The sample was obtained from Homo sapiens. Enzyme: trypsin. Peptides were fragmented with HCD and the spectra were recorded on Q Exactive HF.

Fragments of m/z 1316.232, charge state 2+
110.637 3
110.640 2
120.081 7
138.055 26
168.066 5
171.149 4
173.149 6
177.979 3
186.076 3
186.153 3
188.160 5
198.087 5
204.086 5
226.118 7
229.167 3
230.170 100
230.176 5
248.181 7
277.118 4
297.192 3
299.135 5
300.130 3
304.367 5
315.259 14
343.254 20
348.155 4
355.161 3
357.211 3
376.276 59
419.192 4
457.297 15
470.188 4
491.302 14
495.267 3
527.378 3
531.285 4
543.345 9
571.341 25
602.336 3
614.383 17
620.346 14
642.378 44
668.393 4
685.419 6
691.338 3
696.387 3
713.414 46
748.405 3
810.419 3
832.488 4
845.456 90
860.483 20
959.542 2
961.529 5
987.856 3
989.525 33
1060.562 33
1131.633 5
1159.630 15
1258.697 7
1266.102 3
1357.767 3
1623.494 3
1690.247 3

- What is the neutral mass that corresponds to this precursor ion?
  2630.449 Da, which is the difference m/z − 1.00728 multiplied by 2.

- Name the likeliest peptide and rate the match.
  (tmt)-INNAAFEAVVVTNTIPQEDK(tmt) (99%)

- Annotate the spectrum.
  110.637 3 ?
110.640 2 ?
120.081 7 imm(F)
138.055 26 ?
168.066 5 ?
171.149 4 ?
173.149 6 ?
177.979 3 ?
186.076 3 ?
186.153 3 ?
188.160 5 ?
198.087 5 ?
204.086 5 ?
226.118 7 int. PQ
229.167 3 ?
230.170 100 intact tag
230.176 5 ?
248.181 7 ?
277.118 4 int. FE
297.192 3 ?
299.135 5 ?
300.130 3 int. NNA
304.367 5 ?
315.259 14 a1
343.254 20 b1
348.155 4 int. AFE
355.161 3 int. PQE
357.211 3 ?
376.276 59 y1
419.192 4 int. AAFE
457.297 15 b2
470.188 4 int. PQED
491.302 14 y2
495.267 3 ?
527.378 3 ?
531.285 4 ?
543.345 9 a3
571.341 25 b3
602.336 3 y3-18
614.383 17 a4
620.346 14 y3
642.378 44 b4
668.393 4 ?
685.419 6 a5
691.338 3 ?
696.387 3 b5-17
713.414 46 b5
748.405 3 y4
810.419 3 ?
832.488 4 a6
845.456 90 y5
860.483 20 b6
959.542 2 ?
961.529 5 a7
987.856 3 ?
989.525 33 b7
1060.562 33 b8
1131.633 5 a9
1159.630 15 b9
1258.697 7 b10
1266.102 3 ?
1357.767 3 b11
1623.494 3 ?
1690.247 3 ?

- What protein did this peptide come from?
  Ribose-phosphate pyrophosphokinase 2 (PRPS2, P11908), residues 261 to 280.